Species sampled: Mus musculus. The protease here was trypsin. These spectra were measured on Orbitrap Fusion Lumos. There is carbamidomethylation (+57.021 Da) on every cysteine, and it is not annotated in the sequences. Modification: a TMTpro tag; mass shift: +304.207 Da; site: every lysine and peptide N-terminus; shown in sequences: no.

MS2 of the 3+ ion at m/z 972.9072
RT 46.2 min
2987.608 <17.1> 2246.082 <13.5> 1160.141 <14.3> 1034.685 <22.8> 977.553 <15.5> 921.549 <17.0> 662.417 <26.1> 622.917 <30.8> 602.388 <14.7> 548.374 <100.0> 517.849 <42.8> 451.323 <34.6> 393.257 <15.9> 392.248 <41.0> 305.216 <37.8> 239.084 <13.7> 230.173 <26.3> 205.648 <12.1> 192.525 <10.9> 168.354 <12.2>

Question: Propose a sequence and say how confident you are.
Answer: SPLKPLPLEEQVEWNPK
Est. probability: 0.99

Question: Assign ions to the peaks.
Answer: 548.374 [y_2], 517.849 [b_4^2+], 392.248 [b_1], 305.216 [whole tag], 451.323 [y_1], 622.917 [b_6^2+], 662.417 [y_3], 1034.685 [b_4], 602.388 [b_3]

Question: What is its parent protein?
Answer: Lysophosphatidic acid phosphatase type 6 (Acp6, Q8BP40), residues 56 to 72.

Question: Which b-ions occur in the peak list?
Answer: b1, b3, b4 and b6.

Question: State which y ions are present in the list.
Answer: y1, y2 and y3.

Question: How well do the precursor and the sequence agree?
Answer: The mass error is +1.9 ppm, as the calculated m/z is 972.9053.